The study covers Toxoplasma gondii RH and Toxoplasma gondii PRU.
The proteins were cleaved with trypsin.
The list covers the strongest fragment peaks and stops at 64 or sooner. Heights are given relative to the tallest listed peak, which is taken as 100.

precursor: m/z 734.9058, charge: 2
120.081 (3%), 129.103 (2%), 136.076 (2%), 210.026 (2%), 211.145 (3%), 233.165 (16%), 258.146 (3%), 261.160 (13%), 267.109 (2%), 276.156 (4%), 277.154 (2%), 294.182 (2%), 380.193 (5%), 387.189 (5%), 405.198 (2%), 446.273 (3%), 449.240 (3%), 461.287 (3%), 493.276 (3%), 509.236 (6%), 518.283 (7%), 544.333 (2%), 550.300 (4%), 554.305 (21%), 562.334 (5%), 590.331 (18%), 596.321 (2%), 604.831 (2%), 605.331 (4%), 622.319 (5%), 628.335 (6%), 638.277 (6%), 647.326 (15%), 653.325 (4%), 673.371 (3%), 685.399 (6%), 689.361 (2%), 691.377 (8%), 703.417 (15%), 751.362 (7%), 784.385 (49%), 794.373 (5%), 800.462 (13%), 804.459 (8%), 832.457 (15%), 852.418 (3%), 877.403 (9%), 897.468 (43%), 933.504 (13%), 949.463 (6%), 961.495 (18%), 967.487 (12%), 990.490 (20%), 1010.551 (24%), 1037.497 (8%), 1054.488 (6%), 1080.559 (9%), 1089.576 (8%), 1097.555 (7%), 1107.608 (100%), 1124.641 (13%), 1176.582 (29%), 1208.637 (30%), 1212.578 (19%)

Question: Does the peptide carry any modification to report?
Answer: No, none to report.

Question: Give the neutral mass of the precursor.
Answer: The value is 1467.797 Da, the product of (m/z − 1.00728) and 2.

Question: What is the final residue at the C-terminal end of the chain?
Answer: K, that is, lysine.

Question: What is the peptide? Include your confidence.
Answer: IFTPLLHEIEEK
Reliability: 99%
Could also be: none

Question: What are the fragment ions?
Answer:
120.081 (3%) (imm F), 129.103 (2%) (y1-18), 136.076 (2%) (?), 210.026 (2%) (?), 211.145 (3%) (internal PL), 233.165 (16%) (a2), 258.146 (3%) (y2-18), 261.160 (13%) (b2), 267.109 (2%) (internal HE), 276.156 (4%) (y2), 277.154 (2%) (?), 294.182 (2%) (?), 380.193 (5%) (internal LHE), 387.189 (5%) (y3-18), 405.198 (2%) (y3), 446.273 (3%) (?), 449.240 (3%) (y7^2+), 461.287 (3%) (internal PLLH), 493.276 (3%) (internal LLHE), 509.236 (6%) (internal HEIE), 518.283 (7%) (y4), 544.333 (2%) (?), 550.300 (4%) (?), 554.305 (21%) (y9^2+), 562.334 (5%) (?), 590.331 (18%) (internal PLLHE), 596.321 (2%) (y10-17^2+), 604.831 (2%) (y10^2+), 605.331 (4%) (?), 622.319 (5%) (?), 628.335 (6%) (?), 638.277 (6%) (?), 647.326 (15%) (y5), 653.325 (4%) (?), 673.371 (3%) (?), 685.399 (6%) (?), 689.361 (2%) (?), 691.377 (8%) (?), 703.417 (15%) (internal PLLHEI), 751.362 (7%) (?), 784.385 (49%) (y6), 794.373 (5%) (?), 800.462 (13%) (?), 804.459 (8%) (?), 832.457 (15%) (?), 852.418 (3%) (?), 877.403 (9%) (?), 897.468 (43%) (y7), 933.504 (13%) (?), 949.463 (6%) (?), 961.495 (18%) (?), 967.487 (12%) (?), 990.490 (20%) (?), 1010.551 (24%) (y8), 1037.497 (8%) (?), 1054.488 (6%) (?), 1080.559 (9%) (?), 1089.576 (8%) (?), 1097.555 (7%) (?), 1107.608 (100%) (y9), 1124.641 (13%) (?), 1176.582 (29%) (?), 1208.637 (30%) (?), 1212.578 (19%) (?)

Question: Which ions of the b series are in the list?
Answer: b2.

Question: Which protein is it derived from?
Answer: Glucose-6-phosphate 1-dehydrogenase (TGVEG_278830, B6KRW3, Toxoplasma gondii), residues 820 to 831 (shared; other genes: 1).

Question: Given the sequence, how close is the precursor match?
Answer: The m/z calculates to 734.9059, so the error is -0.2 ppm.

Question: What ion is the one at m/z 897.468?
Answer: m/z 897.468 corresponds to y7, i.e. the last 7 residues (LHEIEEK), charge 1+.